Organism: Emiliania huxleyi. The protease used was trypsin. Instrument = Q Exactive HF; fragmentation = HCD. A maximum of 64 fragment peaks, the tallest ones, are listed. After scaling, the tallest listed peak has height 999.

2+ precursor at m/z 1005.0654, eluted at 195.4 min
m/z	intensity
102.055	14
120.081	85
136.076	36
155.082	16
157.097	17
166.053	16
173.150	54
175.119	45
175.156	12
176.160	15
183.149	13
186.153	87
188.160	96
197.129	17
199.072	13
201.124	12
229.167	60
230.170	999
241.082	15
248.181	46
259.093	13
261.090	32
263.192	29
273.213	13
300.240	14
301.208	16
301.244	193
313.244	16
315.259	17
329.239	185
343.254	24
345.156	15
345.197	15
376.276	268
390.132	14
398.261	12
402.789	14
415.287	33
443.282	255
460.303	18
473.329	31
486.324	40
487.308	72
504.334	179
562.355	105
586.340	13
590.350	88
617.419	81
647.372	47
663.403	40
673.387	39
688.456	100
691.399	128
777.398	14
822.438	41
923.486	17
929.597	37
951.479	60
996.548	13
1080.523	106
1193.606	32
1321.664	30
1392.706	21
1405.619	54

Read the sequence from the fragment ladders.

The precursor ion (m/z 1005.0654, charge 2+) has a neutral mass of 2008.116 Da.

Take water plus a proton (19.018) as the start and read the y series from the C-terminus:
y1 376.276: +357.258 = K(+229.16)
y2 504.334: +128.058 = Q
y3 617.419: +113.085 = L/I
y4 688.456: +71.037 = A
y6 929.597: +241.141 = a gap consistent with L/I + Q
Delta (MH+ - last y): 1079.53 = an unassigned stretch

b series from the N-terminal end, starting value H+ (1.007):
b1 329.239: +328.232 = V with the terminal +229.16
b2 443.282: +114.043 = N
b3 590.350: +147.068 = F
b4 691.399: +101.049 = T
b5 822.438: +131.039 = M
b6 951.479: +129.041 = E
b7 1080.523: +129.044 = E
b8 1193.606: +113.083 = L/I
b9 1321.664: +128.058 = Q
b10 1392.706: +71.042 = A
Last b -> MH+ - H2O (whole peptide): 598.41 = an unassigned stretch

The matched sequence, [TMT6plex]-VNFTMEELQAIQK[TMT6plex], has a theoretical mass of 2008.107 Da. Caveat: nothing in these steps tells L from I.

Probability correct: 99%
Interpreted peaks: 102.055 -> immonium E, 120.081 -> immonium F, 230.170 -> intact tag, 241.082 -> int(EE-H2O), 259.093 -> int(EE), 261.090 -> int(ME), 301.244 -> a1, 329.239 -> b1, 376.276 -> y1, 390.132 -> int(MEE), 415.287 -> a2, 443.282 -> b2, 486.324 -> y2-H2O, 487.308 -> y2-NH3, 504.334 -> y2, 562.355 -> a3, 590.350 -> b3, 617.419 -> y3, 663.403 -> a4, 673.387 -> b4-H2O, 688.456 -> y4, 691.399 -> b4, 822.438 -> b5, 923.486 -> a6, 929.597 -> y6, 951.479 -> b6, 996.548 -> parent-NH3^2, 1080.523 -> b7, 1193.606 -> b8, 1321.664 -> b9, 1392.706 -> b10